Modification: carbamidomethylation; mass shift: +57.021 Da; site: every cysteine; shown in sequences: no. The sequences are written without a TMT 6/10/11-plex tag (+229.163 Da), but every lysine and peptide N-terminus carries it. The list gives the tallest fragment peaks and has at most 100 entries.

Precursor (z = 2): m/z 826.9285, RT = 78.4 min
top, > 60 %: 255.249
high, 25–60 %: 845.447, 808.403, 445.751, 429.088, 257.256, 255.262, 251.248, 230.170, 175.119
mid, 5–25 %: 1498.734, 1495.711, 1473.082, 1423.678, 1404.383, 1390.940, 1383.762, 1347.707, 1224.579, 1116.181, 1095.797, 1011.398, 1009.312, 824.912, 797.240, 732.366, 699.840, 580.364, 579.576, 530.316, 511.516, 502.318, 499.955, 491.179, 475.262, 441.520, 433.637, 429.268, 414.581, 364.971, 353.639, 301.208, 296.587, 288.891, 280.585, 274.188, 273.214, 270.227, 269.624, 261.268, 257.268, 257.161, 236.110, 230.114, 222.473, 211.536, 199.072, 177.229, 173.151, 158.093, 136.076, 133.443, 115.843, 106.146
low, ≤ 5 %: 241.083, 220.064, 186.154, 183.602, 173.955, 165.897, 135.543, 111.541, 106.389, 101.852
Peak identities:
175.119 y1 +R
274.188 y2 +V
475.262 y4 +SN
732.366 y6 +QE
845.447 y7 +L
1224.579 y10 +TYD
301.208 b1 +A
429.268 b2 +Q
530.316 b3 +T
808.403 b5 +YD
158.093 y1-NH3
257.161 y2-NH3
273.214 a1
502.318 a3
136.076 imm(Y)
230.170 whole tag
Hits:
1) AQTYDLQESNVR - 0.99
Molecular formula: C67[13C]4H114N19[15N]O25
Error: +3.4 ppm
Backbone bonds with an ion: 8 of 11

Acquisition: The sample was obtained from Cyprinodon variegatus. Conditions of this sample: run type: fraction series; material: liver; sex: male; TMT mix: 5 ethinyl estradiol 100 ng/L pools and 5 solvent control (DMSO) pools; time: 7 days exposure. The proteins were cleaved with trypsin. Spectra were acquired on LTQ Orbitrap Elite.